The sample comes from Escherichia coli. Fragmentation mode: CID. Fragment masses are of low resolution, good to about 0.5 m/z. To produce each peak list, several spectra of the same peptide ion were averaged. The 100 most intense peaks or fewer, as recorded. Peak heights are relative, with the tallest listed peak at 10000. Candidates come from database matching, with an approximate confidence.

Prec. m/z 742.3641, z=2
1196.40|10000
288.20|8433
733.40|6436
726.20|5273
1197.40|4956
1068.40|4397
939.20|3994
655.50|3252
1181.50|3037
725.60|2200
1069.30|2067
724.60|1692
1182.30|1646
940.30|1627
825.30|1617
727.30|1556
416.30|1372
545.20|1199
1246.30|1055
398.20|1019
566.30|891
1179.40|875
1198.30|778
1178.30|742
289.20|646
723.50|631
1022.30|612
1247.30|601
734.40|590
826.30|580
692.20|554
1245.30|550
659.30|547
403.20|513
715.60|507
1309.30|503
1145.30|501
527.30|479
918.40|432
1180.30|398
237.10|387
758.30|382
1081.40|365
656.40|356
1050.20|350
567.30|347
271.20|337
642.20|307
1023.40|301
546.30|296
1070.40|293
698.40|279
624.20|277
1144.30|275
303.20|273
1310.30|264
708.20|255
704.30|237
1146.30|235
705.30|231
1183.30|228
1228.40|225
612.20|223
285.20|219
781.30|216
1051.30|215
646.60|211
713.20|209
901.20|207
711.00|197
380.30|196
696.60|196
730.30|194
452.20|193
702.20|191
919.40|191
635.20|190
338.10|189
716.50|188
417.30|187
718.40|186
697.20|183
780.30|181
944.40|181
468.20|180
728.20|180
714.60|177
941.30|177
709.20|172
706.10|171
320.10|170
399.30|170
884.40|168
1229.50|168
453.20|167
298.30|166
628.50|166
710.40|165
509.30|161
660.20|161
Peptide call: SSKLENVC[Carbamidomethyl]YDIR
Chance of being right: 99%
Modified residues: carbamidomethylation on C8
Theoretical neutral mass: 1482.7137 Da
Matched intensity: 76%
Species: Escherichia coli
Interpreted peaks: 288.20: y2+, 403.20: y3+, 566.30: y4+, 726.20: y5+, 825.30: y6+, 939.20: y7+, 1068.40: y8+, 1181.50: y9+, 303.20: b3+, 416.30: b4+, 545.20: b5+, 659.30: b6+, 758.30: b7+, 918.40: b8+, 1081.40: b9+, 1196.40: b10+, 708.20: y5-H2O+, 285.20: b3-H2O+, 398.20: b4-H2O+, 527.30: b5-H2O+, 642.20: b6-NH3+, 1179.40: b10-NH3+, 655.50: y10++ or b11++, 733.40: prec-H2O++, 399.30: b4-H2O+ 13C, 417.30: b4+ 13C, 546.30: b5+ 13C, 567.30: y4+ 13C, 660.20: b6+ 13C, 727.30: y5+ 13C, 826.30: y6+ 13C, 919.40: b8+ 13C, 940.30: y7+ 13C, 1069.30: y8+ 13C, 1180.30: b10-NH3+ 13C, 1182.30: y9+ 13C, 1197.40: b10+ 13C